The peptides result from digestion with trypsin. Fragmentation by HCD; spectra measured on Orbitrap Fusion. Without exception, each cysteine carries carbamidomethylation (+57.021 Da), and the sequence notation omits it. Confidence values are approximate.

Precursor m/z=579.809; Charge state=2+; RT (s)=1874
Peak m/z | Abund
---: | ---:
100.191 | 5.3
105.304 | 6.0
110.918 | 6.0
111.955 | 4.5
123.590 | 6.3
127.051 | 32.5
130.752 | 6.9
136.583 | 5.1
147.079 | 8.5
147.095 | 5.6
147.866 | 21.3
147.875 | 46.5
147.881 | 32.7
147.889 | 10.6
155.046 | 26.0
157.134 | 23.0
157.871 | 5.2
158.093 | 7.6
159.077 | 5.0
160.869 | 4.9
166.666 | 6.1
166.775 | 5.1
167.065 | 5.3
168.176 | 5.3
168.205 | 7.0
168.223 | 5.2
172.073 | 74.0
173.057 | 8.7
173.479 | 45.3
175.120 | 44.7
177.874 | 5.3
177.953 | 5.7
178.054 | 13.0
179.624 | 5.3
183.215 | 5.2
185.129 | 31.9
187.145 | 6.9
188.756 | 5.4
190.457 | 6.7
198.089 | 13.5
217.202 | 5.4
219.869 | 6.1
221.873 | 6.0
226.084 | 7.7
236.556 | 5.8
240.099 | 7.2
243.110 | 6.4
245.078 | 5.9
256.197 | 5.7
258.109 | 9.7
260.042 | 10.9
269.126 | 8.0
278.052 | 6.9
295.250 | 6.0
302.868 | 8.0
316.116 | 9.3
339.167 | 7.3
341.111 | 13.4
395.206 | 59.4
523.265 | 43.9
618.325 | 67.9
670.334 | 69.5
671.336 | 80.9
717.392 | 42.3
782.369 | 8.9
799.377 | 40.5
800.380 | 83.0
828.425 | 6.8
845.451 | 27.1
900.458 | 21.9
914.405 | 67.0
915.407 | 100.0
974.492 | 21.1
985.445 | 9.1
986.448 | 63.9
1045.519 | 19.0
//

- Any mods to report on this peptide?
  No, none to report.

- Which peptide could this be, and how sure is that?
  LAEQVSDQIR 99%

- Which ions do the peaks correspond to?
  m/z 157.134: a_2
m/z 158.093: y_1-NH3
m/z 175.120: y_1
m/z 185.129: b_2
m/z 523.265: y_9^2
m/z 618.325: y_5
m/z 717.392: y_6
m/z 828.425: y_7-NH3
m/z 845.451: y_7
m/z 974.492: y_8

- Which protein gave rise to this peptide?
  Methyl-accepting chemotaxis protein (DVU_2585, Q728L8), residues 556 to 565.

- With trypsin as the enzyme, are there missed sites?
  Missed cleavages: none.

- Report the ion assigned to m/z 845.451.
  The signal at m/z 845.451 corresponds to y_7, namely the last 7 residues (QVSDQIR), charge 1+.